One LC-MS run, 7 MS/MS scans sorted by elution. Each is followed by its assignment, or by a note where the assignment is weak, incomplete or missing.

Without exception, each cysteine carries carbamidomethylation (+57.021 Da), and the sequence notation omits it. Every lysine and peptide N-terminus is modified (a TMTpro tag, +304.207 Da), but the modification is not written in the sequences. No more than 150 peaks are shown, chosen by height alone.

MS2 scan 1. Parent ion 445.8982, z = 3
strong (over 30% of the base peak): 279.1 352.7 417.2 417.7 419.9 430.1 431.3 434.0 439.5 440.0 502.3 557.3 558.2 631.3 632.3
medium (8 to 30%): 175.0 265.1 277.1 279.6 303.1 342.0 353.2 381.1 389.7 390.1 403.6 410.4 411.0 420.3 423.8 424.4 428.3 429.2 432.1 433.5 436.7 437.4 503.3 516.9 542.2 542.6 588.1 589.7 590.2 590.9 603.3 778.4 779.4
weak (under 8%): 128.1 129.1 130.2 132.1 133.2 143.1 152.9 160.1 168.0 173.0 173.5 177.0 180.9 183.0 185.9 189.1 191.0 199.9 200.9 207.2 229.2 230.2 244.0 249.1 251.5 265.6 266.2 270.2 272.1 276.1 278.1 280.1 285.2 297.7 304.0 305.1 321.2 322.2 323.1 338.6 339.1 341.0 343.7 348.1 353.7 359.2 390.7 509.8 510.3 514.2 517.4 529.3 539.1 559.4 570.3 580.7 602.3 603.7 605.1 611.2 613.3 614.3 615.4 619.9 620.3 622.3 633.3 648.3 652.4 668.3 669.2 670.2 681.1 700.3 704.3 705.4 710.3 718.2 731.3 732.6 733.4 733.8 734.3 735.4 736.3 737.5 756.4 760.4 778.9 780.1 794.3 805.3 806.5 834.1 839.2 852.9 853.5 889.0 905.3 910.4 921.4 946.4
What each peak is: 175.0: y1 +R | 303.1: y3 +GA | 502.3: y5 +AQ | 631.3: y6 +E | 778.4: y7 +F | 389.7: y7++ | 420.3: b1 +D | 557.3: b2 +H | 279.1: b2++ | 704.3: b3 +F | 352.7: b3++ | 417.2: b4++ +E | 516.9: b6++ +AQ | 580.7: b8++ +GA | 614.3: y6-NH3 | 529.3: a2 | 439.5: parent-H2O+++ | 558.2: b2 iso1 | 615.4: y6-NH3 iso1 | 705.4: b3 iso1
Peptide candidates:
* DHFEAQGAR as its M+1 isotope, near certain

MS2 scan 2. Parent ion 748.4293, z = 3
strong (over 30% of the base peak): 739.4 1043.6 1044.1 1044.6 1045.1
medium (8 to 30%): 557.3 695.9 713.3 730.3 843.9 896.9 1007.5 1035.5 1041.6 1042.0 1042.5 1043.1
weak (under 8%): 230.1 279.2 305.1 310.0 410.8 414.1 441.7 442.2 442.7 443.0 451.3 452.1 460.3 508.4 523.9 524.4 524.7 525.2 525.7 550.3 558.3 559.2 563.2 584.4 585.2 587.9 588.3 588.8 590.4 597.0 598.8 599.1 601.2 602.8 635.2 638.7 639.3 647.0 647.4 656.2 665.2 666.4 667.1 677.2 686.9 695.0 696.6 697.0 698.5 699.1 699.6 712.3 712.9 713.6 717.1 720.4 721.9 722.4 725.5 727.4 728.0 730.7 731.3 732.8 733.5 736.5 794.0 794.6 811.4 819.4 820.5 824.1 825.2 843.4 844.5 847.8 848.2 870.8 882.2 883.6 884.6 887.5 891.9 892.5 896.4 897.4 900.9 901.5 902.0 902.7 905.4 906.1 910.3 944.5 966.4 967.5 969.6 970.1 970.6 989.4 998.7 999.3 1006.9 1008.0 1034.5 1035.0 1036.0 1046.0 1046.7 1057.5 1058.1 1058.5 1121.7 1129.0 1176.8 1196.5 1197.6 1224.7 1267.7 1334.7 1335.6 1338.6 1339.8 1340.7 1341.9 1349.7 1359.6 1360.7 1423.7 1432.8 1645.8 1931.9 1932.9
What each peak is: 451.3: y1 +K | 883.6: y2 +K | 1046.7: y3 +Y | 712.3: y6++ +FTE | 794.0: y7++ +Y | 843.9: y8++ +V | 900.9: y9++ +D | 442.2: b1 +H | 557.3: b2 +D | 656.2: b3 +V | 819.4: b4 +Y | 966.4: b5 +F | 1196.5: b7 +TE | 896.9: b9++ +YK | 452.1: y1 iso1 | 558.3: b2 iso1 | 820.5: b4 iso1 | 884.6: y2 iso1 | 967.5: b5 iso1 | 1197.6: b7 iso1
Peptide candidates:
* HDVYFTEYKK as its M+1 isotope, very likely

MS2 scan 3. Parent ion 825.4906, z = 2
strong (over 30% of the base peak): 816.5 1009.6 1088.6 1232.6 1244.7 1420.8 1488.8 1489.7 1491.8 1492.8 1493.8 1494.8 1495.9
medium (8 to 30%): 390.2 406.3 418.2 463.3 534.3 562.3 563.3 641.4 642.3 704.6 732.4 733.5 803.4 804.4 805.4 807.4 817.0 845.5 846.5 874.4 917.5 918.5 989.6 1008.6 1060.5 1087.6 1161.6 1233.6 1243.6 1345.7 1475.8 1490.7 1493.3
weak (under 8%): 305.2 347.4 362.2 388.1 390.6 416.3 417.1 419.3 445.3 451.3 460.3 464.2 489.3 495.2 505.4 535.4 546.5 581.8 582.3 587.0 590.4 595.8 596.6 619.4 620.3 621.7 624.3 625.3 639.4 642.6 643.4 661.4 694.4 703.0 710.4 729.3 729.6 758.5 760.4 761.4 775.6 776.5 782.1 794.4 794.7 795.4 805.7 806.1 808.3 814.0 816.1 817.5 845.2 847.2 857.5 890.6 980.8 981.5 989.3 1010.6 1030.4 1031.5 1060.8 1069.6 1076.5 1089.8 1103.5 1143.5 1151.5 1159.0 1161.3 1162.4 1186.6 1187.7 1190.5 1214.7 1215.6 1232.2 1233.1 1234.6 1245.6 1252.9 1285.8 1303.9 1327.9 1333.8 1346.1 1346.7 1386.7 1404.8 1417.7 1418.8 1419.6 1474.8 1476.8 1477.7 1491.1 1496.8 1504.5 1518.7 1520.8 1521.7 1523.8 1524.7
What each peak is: 641.4: y7 | 804.4: y8 +Y | 917.5: y9 +L | 1087.6: y11 +GL | 1186.6: y12 +V | 1243.6: y13 +G | 406.3: b1 +T | 463.3: b2 +G | 562.3: b3 +V | 619.4: b4 +G | 732.4: b5 +L | 845.5: b6 +L | 1008.6: b7 +Y | 1474.8: b13 | 624.3: y7-NH3 | 445.3: b2-H2O | 534.3: a3 | 817.0: parent-NH3++ | 464.2: b2 iso1 | 563.3: b3 iso1 | 805.4: y8 iso1
Peptide candidates:
* TGVGLLYPGAVAAR as its M+1 isotope, very likely

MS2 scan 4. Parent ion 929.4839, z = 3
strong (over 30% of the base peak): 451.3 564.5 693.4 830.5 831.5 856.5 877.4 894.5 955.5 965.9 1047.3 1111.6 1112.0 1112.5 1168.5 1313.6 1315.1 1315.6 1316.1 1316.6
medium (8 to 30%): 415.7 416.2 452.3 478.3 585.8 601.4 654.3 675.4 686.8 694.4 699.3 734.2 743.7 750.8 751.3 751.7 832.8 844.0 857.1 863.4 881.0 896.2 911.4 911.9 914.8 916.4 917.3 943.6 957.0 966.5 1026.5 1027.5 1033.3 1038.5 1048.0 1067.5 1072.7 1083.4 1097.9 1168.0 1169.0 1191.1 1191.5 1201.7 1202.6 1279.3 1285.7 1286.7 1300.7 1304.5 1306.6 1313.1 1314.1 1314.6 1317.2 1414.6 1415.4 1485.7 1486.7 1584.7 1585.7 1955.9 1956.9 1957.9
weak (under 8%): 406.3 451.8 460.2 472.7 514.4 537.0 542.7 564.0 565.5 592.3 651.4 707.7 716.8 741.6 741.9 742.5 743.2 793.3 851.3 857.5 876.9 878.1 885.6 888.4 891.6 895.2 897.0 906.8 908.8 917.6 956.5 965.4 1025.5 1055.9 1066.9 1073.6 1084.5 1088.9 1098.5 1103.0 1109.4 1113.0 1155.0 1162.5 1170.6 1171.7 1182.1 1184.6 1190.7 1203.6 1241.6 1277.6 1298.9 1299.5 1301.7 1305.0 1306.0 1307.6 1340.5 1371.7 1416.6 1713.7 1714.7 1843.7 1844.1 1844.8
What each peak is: 451.3: y1 +K | 564.5: y2 +I | 693.4: y3 +E | 830.5: y4 +H | 415.7: y4++ | 943.6: y5 +L | 1072.7: y6 +E | 1201.7: y7 +E | 601.4: y7++ | 1300.7: y8 +V | 1371.7: y9 +A | 751.3: y10++ +E | 916.4: y14++ | 965.9: y15++ +V | 1191.1: y19++ | 406.3: b1 +T | 654.3: b3 +TF | 856.5: b5 +SD | 955.5: b6 +V | 1026.5: b7 +A | 1083.4: b8 +G | 1170.6: b9 +S | 1285.7: b10 +D | 1414.6: b11 +E | 1485.7: b12 +A | 743.7: b12++ | 1584.7: b13 +V | 1955.9: b16 +EEL | 1047.3: b17++ +H | 1112.0: b18++ +E | 1168.5: b19++ +I | 675.4: y3-H2O | 565.5: y2 iso1 | 694.4: y3 iso1 | 831.5: y4 iso1 | 1027.5: b7 iso1 | 1073.6: y6 iso1 | 1084.5: b8 iso1 | 1202.6: y7 iso1 | 1301.7: y8 iso1 | 1415.4: b11 iso1 | 1486.7: b12 iso1 | 1585.7: b13 iso1
Peptide candidates:
* TTFSDVAGSDEAVEELHEIK as its M+1 isotope, near certain

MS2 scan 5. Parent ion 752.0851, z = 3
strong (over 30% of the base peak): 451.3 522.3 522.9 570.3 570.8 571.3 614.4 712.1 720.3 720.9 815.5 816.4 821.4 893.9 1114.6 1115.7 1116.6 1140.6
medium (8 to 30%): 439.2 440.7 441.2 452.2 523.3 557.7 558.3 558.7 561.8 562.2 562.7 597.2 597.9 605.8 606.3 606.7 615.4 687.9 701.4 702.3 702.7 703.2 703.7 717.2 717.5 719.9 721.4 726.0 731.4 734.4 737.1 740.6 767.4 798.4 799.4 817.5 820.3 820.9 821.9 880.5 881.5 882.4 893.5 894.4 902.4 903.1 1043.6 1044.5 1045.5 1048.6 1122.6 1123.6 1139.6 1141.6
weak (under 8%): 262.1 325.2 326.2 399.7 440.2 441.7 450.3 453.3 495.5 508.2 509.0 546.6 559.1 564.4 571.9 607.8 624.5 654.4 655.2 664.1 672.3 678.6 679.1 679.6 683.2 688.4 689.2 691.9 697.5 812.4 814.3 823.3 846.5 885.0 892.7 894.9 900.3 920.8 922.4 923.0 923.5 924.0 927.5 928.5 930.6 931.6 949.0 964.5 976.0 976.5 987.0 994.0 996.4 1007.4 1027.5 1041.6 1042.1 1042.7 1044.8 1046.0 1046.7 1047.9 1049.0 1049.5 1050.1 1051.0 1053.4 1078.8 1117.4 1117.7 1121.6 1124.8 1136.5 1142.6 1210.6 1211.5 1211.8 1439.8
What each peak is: 451.3: y1 +K | 614.4: y2 +Y | 701.4: y3 +S | 815.5: y4 +N | 928.5: y5 +I | 1042.7: y6 +N | 1139.6: y7 +P | 570.8: y7++ | 1210.6: y8 +A | 605.8: y8++ | 687.9: y9++ +Y | 767.4: b4 | 880.5: b5 +L | 1043.6: b6 +Y | 1114.6: b7 +A | 557.7: b7++ | 720.3: b10++ +PNI | 820.3: b12++ +NS | 798.4: y4-NH3 | 1122.6: y7-NH3 | 522.3: b6++ or y6++ | 452.2: y1 iso1 | 702.3: y3 iso1 | 881.5: b5 iso1 | 1044.5: b6 iso1 | 1211.5: y8 iso1
Peptide candidates:
* DFSLLYAPNINSYK as its M+1 isotope, very likely

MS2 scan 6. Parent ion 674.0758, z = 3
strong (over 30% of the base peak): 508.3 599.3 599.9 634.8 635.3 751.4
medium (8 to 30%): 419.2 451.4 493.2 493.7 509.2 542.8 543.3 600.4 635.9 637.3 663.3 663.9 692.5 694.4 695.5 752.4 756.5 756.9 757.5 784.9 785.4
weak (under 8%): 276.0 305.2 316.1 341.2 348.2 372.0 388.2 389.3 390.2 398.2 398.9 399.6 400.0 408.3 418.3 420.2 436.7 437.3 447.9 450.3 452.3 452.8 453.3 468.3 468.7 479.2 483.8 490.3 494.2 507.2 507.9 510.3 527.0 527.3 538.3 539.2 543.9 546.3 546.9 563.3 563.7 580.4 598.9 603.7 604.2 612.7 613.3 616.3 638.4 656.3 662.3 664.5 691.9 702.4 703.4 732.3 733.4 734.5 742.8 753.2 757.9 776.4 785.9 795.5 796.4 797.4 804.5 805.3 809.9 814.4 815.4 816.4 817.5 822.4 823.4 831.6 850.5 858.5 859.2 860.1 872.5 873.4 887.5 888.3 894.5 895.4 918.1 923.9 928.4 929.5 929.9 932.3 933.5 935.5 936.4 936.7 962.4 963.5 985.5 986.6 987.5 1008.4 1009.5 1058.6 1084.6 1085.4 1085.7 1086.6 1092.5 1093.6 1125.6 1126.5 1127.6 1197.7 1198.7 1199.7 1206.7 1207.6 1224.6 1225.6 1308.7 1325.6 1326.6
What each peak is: 451.4: y1 +K | 508.3: y2 +G | 637.3: y3 +E | 694.4: y4 +G | 751.4: y5 +G | 822.4: y6 +A | 935.5: y7 +L | 419.2: b2 +GG | 702.4: b5 +PSV | 815.4: b6 +L | 872.5: b7 +G | 985.5: b8 +I | 493.7: b8++ | 1084.6: b9 +V | 543.3: b9++ | 1197.7: b10 +L | 599.9: b10++ | 635.3: b11++ +A | 663.9: b12++ +G | 691.9: b13++ +G | 756.5: b14++ +E | 785.4: b15++ +G | 490.3: y2-H2O | 733.4: y5-H2O | 420.2: b2 iso1 | 452.3: y1 iso1 | 509.2: y2 iso1 | 638.4: y3 iso1 | 695.5: y4 iso1 | 734.5: y5-H2O iso1 | 816.4: b6 iso1 | 823.4: y6 iso1 | 873.4: b7 iso1 | 936.4: y7 iso1 | 986.6: b8 iso1
Peptide candidates:
* GGPSVLGIVLAGGEGK as its M+1 isotope, near certain

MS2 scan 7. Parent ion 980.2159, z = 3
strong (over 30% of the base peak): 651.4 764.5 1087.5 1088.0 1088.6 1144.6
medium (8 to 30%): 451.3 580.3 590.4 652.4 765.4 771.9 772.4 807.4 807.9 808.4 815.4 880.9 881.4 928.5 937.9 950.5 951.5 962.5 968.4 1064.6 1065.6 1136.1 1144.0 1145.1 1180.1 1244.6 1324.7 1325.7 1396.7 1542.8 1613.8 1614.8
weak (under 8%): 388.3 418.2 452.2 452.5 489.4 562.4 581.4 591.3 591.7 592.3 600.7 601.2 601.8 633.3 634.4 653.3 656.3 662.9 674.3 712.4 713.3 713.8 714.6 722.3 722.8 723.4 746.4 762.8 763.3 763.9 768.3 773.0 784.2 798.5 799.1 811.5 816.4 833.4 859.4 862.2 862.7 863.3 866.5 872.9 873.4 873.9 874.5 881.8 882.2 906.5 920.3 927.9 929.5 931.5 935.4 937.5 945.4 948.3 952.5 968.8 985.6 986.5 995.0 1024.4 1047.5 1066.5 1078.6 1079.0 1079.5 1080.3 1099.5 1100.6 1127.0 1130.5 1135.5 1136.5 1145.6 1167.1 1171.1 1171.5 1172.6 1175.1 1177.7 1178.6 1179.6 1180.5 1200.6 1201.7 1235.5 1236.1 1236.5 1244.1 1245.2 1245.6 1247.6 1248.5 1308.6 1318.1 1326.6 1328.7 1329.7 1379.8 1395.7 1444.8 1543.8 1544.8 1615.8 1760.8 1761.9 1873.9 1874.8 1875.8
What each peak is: 451.3: y1 +K | 580.3: y2 +E | 651.4: y3 +A | 764.5: y4 +I | 950.5: y5 +W | 1064.6: y6 +N | 1177.7: y7 +L | 1324.7: y8 +F | 1175.1: y18++ | 418.2: b1 +I | 489.4: b2 +A | 590.4: b3 +T | 815.4: b5 +PQ | 928.5: b6 +L | 985.6: b7 +G | 1329.7: b10 +N(deam)TQ | 1444.8: b11 +D | 772.4: b12++ +V | 807.9: b13++ +A | 1761.9: b14 +F | 881.4: b14++ | 937.9: b15++ +L | 1088.0: b17++ +NW | 1144.6: b18++ +I | 1180.1: b19++ +A | 1244.6: b20++ +E | 1136.1: b18-H2O++ or b18-NH3++ | 452.2: y1 iso1 | 581.4: y2 iso1 | 591.3: b3 iso1 | 652.4: y3 iso1 | 765.4: y4 iso1 | 816.4: b5 iso1 | 929.5: b6 iso1 | 951.5: y5 iso1 | 1065.6: y6 iso1
Peptide candidates:
* IATPQLGN(deam)TQDVAFLNWIAEK, likely
* IATPQLGNTQ(deam)DVAFLNWIAEK, long shot

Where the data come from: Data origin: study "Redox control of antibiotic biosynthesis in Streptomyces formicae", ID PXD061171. Sample organism: Streptomyces formicae. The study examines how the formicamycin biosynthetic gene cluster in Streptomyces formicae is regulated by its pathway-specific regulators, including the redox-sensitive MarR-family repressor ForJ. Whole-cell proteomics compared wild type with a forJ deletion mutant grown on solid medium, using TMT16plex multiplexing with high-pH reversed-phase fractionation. Conditions of this sample: material: whole-cell biomass; medium: SFM agar; time: 5 days growth. Cleaved with trypsin. Measured on Orbitrap Eclipse (CID). Fragment m/z values are accurate only to about 0.5.